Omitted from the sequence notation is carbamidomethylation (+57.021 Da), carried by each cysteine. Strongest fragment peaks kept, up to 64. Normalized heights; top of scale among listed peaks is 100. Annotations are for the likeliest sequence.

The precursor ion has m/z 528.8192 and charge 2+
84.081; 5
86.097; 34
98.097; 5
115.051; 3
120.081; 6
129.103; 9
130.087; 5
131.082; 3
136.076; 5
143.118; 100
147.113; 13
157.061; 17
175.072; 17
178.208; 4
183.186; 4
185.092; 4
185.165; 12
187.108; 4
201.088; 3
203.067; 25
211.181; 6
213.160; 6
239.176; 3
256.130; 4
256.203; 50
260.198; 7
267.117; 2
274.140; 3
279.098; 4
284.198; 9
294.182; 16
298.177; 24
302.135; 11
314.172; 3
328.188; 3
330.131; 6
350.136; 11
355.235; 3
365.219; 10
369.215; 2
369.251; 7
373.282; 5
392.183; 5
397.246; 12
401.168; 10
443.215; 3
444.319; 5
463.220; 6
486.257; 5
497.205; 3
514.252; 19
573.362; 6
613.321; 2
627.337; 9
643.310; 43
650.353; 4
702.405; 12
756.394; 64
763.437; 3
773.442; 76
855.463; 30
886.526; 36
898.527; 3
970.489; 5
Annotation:
y1: 147.113
y2: 260.198
y3: 373.282
y8: 886.526
b3: 401.168
b4: 514.252
y1-H2O: 129.103
y1-NH3: 130.087
a1: 143.118
a4: 486.257
int. LGI: 284.198
Imm-K-NH3: 84.081
Imm-L/I: 86.097
Candidate peptides: {"(+42.01)-KDN(+0.98)LGIIIK": "98%"}
Intensity explained: 31%

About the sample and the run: The sample originates from Borreliella burgdorferi. Sample conditions: run type: fraction series; strain: B31-5A4; extract: total proteome, high pH reversed-phase fractionation; fraction: fraction 12.